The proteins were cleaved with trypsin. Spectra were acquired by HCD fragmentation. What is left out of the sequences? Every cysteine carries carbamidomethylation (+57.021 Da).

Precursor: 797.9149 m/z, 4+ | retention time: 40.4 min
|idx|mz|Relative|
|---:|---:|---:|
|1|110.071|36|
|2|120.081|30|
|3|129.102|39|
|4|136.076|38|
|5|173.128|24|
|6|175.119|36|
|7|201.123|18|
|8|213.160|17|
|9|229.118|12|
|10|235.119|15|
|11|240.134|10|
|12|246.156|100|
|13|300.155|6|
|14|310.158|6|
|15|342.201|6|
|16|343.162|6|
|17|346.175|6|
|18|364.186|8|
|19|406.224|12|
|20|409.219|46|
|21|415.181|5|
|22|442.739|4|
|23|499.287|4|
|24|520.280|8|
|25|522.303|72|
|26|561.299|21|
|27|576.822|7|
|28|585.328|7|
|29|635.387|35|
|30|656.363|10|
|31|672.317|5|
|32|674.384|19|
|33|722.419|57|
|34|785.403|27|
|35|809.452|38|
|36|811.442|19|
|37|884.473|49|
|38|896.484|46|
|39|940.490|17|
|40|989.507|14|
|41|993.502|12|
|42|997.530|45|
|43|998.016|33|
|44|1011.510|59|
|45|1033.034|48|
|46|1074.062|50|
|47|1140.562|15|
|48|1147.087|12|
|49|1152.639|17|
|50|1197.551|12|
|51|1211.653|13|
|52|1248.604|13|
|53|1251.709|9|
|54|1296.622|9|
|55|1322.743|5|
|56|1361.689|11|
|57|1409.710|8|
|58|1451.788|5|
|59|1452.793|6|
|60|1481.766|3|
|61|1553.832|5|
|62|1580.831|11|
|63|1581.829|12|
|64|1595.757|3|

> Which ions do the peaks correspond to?
y1 at 175.119, y2 at 246.156, y3 at 409.219, y4 at 522.303, y5 at 635.387, y6 at 722.419, y7 at 809.452, y8 at 896.484, y9 at 1011.510, y17²⁺ at 989.507, b2 at 213.160, b3 at 342.201, b5 at 585.328, b6 at 656.363, b7 at 785.403, b8 at 884.473, b8²⁺ at 442.739, b9²⁺ at 499.287, b11 at 1211.653, b13 at 1553.832, b18²⁺ at 1033.034, b20²⁺ at 1147.087, y9-H2O at 993.502, internal-SI-CO at 173.128, internal-SI at 201.123, internal-EV at 229.118, internal-AEV at 300.155, internal-DAEV at 415.181, immonium Y at 136.076

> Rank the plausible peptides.
VLEKDAEVIVDWRPLDDALDSSSILYAR 0.99